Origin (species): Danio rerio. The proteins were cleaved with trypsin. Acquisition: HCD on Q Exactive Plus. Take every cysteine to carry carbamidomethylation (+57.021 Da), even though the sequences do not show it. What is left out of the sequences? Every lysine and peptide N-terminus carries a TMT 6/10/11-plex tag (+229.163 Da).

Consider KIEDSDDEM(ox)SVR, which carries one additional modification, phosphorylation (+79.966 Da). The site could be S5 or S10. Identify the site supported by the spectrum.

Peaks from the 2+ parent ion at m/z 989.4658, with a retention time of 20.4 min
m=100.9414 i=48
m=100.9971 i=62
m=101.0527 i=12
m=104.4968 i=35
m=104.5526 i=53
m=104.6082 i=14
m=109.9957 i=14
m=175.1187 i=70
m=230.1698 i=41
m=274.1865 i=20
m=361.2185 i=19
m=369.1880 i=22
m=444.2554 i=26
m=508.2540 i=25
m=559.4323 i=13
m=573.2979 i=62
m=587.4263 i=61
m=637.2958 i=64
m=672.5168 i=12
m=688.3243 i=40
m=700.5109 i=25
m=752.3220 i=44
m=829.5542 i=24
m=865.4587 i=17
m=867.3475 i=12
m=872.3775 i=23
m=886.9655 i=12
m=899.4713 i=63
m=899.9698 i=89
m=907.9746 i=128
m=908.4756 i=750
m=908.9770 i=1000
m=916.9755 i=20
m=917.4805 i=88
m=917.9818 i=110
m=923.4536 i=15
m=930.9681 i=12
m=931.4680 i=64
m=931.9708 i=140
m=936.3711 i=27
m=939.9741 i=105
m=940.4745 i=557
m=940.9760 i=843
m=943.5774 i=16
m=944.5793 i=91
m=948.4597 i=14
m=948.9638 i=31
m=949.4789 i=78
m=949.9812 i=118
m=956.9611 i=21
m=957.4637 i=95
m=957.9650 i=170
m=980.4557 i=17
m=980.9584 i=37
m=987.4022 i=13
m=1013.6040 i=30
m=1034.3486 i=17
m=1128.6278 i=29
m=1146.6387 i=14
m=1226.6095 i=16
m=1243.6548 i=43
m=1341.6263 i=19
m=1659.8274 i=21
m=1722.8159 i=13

Putting the modification on S5 matches y4 at 508.2540, y5 at 637.2958 and y6 at 752.3220; putting it on S10 does not. With the modification at S5, the peptide reads KIEDS(ph)DDEM(ox)SVR.

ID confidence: almost certain
Peak labels: 175.1187 is y1, 230.1698 is intact tag, 274.1865 is y2, 361.2185 is y3, 444.2554 is y4-CH4SO, 508.2540 is y4, 559.4323 is a1, 573.2979 is y5-CH4SO, 587.4263 is b1, 637.2958 is y5, 672.5168 is a2, 688.3243 is y6-CH4SO, 700.5109 is b2, 752.3220 is y6, 829.5542 is b3, 867.3475 is y7, 936.3711 is y8-H3PO4, 940.4745 is precursor-H3PO4++, 940.9760 is precursor-H3PO4++ 13C, 944.5793 is b4, 957.4637 is precursor-CH4SO++, 957.9650 is precursor-CH4SO++ 13C, 980.4557 is precursor-H2O++, 980.9584 is precursor-NH3++, 1013.6040 is b5-H3PO4, 1034.3486 is y8, 1128.6278 is b6-H3PO4, 1226.6095 is b6, 1243.6548 is b7-H3PO4, 1341.6263 is b7